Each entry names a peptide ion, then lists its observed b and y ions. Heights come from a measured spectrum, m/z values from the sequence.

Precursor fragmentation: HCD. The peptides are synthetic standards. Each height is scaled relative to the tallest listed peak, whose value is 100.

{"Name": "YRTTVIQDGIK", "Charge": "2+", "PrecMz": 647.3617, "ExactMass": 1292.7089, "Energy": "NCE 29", "mzs": [147.1128, 260.1969, 317.2183, 320.1717, 367.7134, 421.2194, 431.7427, 432.2453, 489.2562, 517.7669, 522.2671, 560.3038, 565.8300, 574.3090, 621.3355, 673.3879, 734.4196, 772.4564, 862.4781, 873.5040, 974.5517, 977.5051, 1034.5265, 1147.6106], "intensities": [63, 13, 79, 8, 2, 3, 4, 22, 4, 9, 3, 18, 3, 1, 29, 16, 40, 6, 26, 7, 20, 100, 83, 58], "ann": ["y1", "y2", "y3", "b2", "b6²⁺", "b3", "b7²⁺", "y4", "b8²⁺", "b9²⁺", "b4", "y5", "y10²⁺", "b10²⁺", "b5", "y6", "b6", "y7", "b7", "y8", "y9", "b8", "b9", "b10"]}

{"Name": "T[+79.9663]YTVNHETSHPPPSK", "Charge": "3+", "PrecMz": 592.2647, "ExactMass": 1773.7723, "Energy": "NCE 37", "mzs": [147.1128, 234.1448, 263.1552, 331.1976, 331.6847, 428.2504, 525.3031, 558.7753, 615.7968, 665.3309, 715.8548, 850.4418, 979.4843, 1230.5862], "intensities": [20, 10, 15, 23, 5, 67, 100, 9, 9, 4, 4, 10, 10, 3], "ann": ["y1", "y2", "y5²⁺", "y3", "y6²⁺", "y4", "y5", "y10²⁺", "y11²⁺", "y12²⁺", "y13²⁺", "y8", "y9", "y11"]}

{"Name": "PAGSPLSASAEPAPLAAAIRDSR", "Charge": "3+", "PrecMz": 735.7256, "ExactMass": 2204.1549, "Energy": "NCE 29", "mzs": [169.0972, 226.1186, 262.1510, 313.1506, 410.2034, 523.2875, 535.3093, 610.3195, 619.3542, 681.3566, 683.8755, 717.4002, 719.3940, 762.9101, 768.3887, 798.4286, 839.4258, 841.9446, 859.4744, 898.4867, 947.0131, 968.4683, 972.5129, 990.5291, 1019.0398, 1054.5583, 1136.5582, 1237.7012], "intensities": [14, 11, 47, 42, 3, 5, 3, 2, 26, 3, 8, 2, 14, 34, 2, 30, 3, 52, 2, 12, 100, 5, 21, 9, 33, 14, 2, 3], "ann": ["b2", "b3", "y2", "b4", "b5", "b6", "y10²⁺", "b7", "y12²⁺", "b8", "y13²⁺", "y6", "y14²⁺", "y15²⁺", "b9", "y16²⁺", "b10", "y17²⁺", "y8", "y18²⁺", "y19²⁺", "b11", "b21²⁺", "y20²⁺", "y21²⁺", "y22²⁺", "b13", "y12"]}

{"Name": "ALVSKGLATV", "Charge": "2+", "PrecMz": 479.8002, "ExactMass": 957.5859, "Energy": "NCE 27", "mzs": [118.0863, 185.1284, 219.1339, 284.1969, 290.1711, 370.7369, 371.2289, 387.7396, 421.2607, 444.2816, 460.2766, 499.3239, 556.3453, 588.3715, 669.4294, 675.4036, 740.4665, 774.4720, 841.5142, 887.5560], "intensities": [22, 94, 32, 12, 4, 1, 4, 12, 3, 3, 2, 1, 15, 10, 8, 63, 19, 100, 11, 2], "ann": ["y1", "b2", "y2", "b3", "y3", "b8²⁺", "b4", "y8²⁺", "b9²⁺", "y9²⁺", "y5", "b5", "b6", "y6", "b7", "y7", "b8", "y8", "b9", "y9"]}

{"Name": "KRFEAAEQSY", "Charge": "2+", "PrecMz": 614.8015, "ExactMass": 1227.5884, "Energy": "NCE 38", "mzs": [182.0812, 269.1132, 285.2033, 316.6794, 352.1979, 416.7192, 432.2718, 480.7485, 524.2645, 561.3143, 632.3515, 703.3886, 832.4312, 960.4897, 1047.5217], "intensities": [74, 49, 8, 7, 10, 16, 2, 13, 4, 26, 25, 52, 100, 39, 6], "ann": ["y1", "y2", "b2", "b5²⁺", "b6²⁺", "b7²⁺", "b3", "b8²⁺", "b9²⁺", "b4", "b5", "b6", "b7", "b8", "b9"]}

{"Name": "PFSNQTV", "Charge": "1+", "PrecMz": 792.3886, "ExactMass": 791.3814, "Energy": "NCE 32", "mzs": [118.0863, 219.1339, 245.1284, 332.1605, 347.1925, 446.2034, 461.2354, 548.2675, 574.2620, 675.3097, 695.3359], "intensities": [12, 8, 94, 74, 11, 100, 7, 6, 82, 26, 4], "ann": ["y1", "y2", "b2", "b3", "y3", "b4", "y4", "y5", "b5", "b6", "y6"]}

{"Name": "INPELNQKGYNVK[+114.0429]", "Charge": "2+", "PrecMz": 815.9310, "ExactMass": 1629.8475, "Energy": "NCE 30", "mzs": [228.1343, 261.1557, 360.2242, 454.2296, 474.2671, 694.3519, 702.3675, 759.3890, 822.4468, 950.5054, 1064.5483, 1177.6324, 1403.7278], "intensities": [24, 57, 23, 11, 9, 19, 100, 10, 11, 6, 25, 21, 22], "ann": ["b2", "y1", "y2", "b4", "y3", "y5", "y11²⁺", "y12²⁺", "y6", "y7", "y8", "y9", "y11"]}

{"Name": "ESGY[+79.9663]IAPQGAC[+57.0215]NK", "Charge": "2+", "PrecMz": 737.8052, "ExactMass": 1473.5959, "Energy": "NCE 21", "mzs": [147.1128, 261.1557, 421.1864, 479.7424, 492.2235, 517.1330, 549.2449, 601.2572, 629.7679, 630.2171, 673.2839, 677.3035, 701.2542, 774.3563, 845.3934, 926.3655, 958.4775, 1054.4241, 1214.4547, 1258.5286], "intensities": [2, 2, 6, 1, 1, 9, 10, 1, 11, 16, 4, 1, 36, 100, 36, 1, 16, 1, 1, 1], "ann": ["y1", "y2", "y3", "y9²⁺", "y4", "b4", "y5", "y10²⁺", "y11²⁺", "b5", "y12²⁺", "y6", "b6", "y7", "y8", "b8", "y9", "b10", "b11", "y11"]}

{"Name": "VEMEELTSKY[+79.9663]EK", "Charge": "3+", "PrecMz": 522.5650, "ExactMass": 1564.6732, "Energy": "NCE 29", "mzs": [147.1128, 229.1183, 418.1835, 474.7255, 519.1851, 539.2468, 603.7681, 647.2800, 669.2884, 733.8097, 734.3121, 835.3597, 948.4438, 1077.4863, 1206.5289], "intensities": [10, 25, 3, 5, 5, 9, 14, 4, 100, 40, 30, 17, 10, 6, 2], "ann": ["y1", "b2", "y6²⁺", "y7²⁺", "y3", "y8²⁺", "y9²⁺", "y4", "y10²⁺", "y11²⁺", "y5", "y6", "y7", "y8", "y9"]}

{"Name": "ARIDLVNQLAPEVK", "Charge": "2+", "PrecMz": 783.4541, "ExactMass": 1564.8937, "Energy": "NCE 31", "mzs": [147.1128, 228.1455, 246.1812, 341.2296, 375.2238, 391.7296, 455.7589, 456.2565, 472.2766, 512.3009, 543.3137, 547.8195, 569.3406, 596.3458, 656.3978, 668.4090, 782.4519, 784.4564, 898.4993, 910.5105, 997.5677, 1023.5945, 1094.6317, 1110.6517, 1225.6787, 1320.7271, 1338.7627, 1419.7954], "intensities": [21, 3, 42, 1, 3, 5, 14, 25, 97, 8, 19, 4, 5, 1, 3, 14, 8, 100, 4, 21, 4, 24, 75, 4, 1, 20, 1, 5], "ann": ["y1", "b2", "y2", "b3", "y3", "b7²⁺", "b8²⁺", "b4", "y4", "b9²⁺", "y5", "b10²⁺", "b5", "b11²⁺", "y6", "b6", "b7", "y7", "y8", "b8", "y9", "b9", "b10", "y10", "y11", "b12", "y12", "b13"]}